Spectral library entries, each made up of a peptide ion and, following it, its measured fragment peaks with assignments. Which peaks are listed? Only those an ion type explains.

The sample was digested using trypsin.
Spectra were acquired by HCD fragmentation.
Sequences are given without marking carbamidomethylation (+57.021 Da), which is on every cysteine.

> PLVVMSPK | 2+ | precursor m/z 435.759
147.112 <17> = y1
171.148 <6> = internal-VV-CO
183.149 <100> = a2
185.092 <3> = internal-SP
185.164 <8> = internal-LV-CO
199.143 <10> = internal-VV
211.143 <64> = b2
213.159 <4> = internal-LV
219.080 <2> = internal-MS
226.154 <14> = y2-H2O
244.165 <72> = y2
310.212 <13> = b3
312.227 <3> = internal-LVV
318.145 <2> = internal-VMS
330.184 <3> = internal-VVM
331.196 <41> = y3
409.282 <4> = b4
444.225 <9> = y4-H2O
462.235 <23> = y4
543.295 <2> = y5-H2O
561.305 <35> = y5
642.364 <9> = y6-H2O
660.372 <73> = y6
755.448 <2> = y7-H2O
773.457 <41> = y7
Estimated confidence: 0.99

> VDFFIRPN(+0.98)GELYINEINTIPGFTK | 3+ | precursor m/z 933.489
215.139 <3> = internal-TI
216.098 <4> = internal-NT
228.135 <7> = internal-IN
244.093 <10> = internal-NE
248.161 <8> = y2
268.165 <2> = internal-IPG
302.150 <3> = internal-PGF
339.167 <3> = internal-INE-H2O
357.179 <10> = internal-INE
395.228 <2> = y3
403.199 <3> = internal-PGFT
531.296 <3> = y5-H2O
549.304 <100> = y5
645.322 <2> = b11(2+)
662.384 <4> = y6
763.432 <3> = y7
778.419 <7> = b6
867.458 <2> = y15-H2O(2+)
877.467 <16> = y8
896.472 <2> = y16-NH3(2+)
962.482 <3> = y17(2+)
1047.524 <3> = b9
1176.574 <13> = b10
1177.585 <13> = b10+i
1216.625 <3> = y11-NH3
1233.633 <11> = y11
1289.649 <26> = b11
1424.720 <10> = a12
1452.717 <29> = b12
1565.801 <11> = b13
Estimated confidence: 0.95